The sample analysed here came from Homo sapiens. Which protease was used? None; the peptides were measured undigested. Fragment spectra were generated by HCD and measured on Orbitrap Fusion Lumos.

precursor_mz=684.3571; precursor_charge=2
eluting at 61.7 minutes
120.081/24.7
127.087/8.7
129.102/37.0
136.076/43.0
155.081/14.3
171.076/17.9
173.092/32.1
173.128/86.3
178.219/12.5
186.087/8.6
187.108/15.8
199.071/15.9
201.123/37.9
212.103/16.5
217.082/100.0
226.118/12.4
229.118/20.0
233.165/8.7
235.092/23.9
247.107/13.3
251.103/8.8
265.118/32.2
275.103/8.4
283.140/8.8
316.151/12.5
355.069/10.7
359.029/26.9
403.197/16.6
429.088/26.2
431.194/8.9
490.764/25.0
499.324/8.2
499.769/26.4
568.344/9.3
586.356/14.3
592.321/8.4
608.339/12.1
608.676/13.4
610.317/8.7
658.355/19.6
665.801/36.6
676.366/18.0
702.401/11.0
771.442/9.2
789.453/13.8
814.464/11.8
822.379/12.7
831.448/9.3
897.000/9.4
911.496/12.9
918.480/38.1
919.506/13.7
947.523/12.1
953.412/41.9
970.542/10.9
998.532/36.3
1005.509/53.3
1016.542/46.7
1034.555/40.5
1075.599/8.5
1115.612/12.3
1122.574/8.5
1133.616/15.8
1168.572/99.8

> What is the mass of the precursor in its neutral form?
It is 1366.700 Da, since (m/z − 1.00728) × 2 gives that value.

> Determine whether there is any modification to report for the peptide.
None to report.

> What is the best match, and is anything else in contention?
EYGVKVLGTSVES
P(correct): 99%
Other candidates: none found

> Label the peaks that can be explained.
235.092 [y2] | 919.506 [y9] | 1075.599 [y11] | 676.366 [b6] | 789.453 [b7] | 947.523 [b9] | 1034.555 [b10] | 1133.616 [b11] | 217.082 [y2-H2O] | 316.151 [y3-H2O] | 275.103 [b2-H2O] | 431.194 [b4-H2O] | 658.355 [b6-H2O] | 771.442 [b7-H2O] | 1016.542 [b10-H2O] | 1115.612 [b11-H2O] | 265.118 [a2] | 136.076 [imm(Y)]

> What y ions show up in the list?
y2, y9 and y11.

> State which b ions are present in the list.
b6, b7, b9, b10 and b11.

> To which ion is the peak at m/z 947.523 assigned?
It is b9 at m/z 947.523: the first 9 residues (EYGVKVLGT), charge 1+.